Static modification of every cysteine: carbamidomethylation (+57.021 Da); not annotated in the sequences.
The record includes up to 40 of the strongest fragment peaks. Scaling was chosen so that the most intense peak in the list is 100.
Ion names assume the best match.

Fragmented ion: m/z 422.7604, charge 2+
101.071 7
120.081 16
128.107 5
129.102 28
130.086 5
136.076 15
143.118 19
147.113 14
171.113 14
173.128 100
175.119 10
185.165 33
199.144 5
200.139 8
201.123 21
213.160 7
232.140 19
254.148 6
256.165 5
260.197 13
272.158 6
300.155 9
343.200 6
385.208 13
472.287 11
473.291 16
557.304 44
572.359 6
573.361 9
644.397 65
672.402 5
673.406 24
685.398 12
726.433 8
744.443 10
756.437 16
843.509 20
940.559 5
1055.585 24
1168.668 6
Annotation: 147.113 (y1) | 260.197 (y2) | 573.361 (y5) | 644.397 (y6) | 201.123 (b2) | 272.158 (b3) | 343.200 (b4) | 129.102 (y1-H2O) | 130.086 (y1-NH3) | 726.433 (y7-NH3) | 254.148 (b3-H2O) | 173.128 (a2) | 256.165 (internal AAI) | 385.208 (internal AAIE)
Likeliest peptide: TVAAIELK, very strong, 98%
Monoisotopic mass: 843.5066 Da; Intensity explained: 45%; Bond coverage: 5 of 7; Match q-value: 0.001; Stretches of unproven order: T1-V2, I5-E6

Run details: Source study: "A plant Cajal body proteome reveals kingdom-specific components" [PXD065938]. The sample is from Nicotiana benthamiana. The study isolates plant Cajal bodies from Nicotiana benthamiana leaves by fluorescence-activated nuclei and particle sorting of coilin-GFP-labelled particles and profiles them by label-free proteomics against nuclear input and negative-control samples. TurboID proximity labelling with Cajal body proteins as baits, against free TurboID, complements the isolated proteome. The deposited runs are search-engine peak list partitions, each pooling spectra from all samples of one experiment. The sample: material: leaf nuclear fractions and isolated Cajal bodies; extract: fluorescence-activated sorted nuclei and particles, crosslink reversed; method: label-free, Orbitrap Exploris 480, top20 HCD; pooled peak list. Proteolysis was carried out with trypsin. Multiply charged fragments may be listed at their singly charged m/z, since the data were charge-deconvoluted.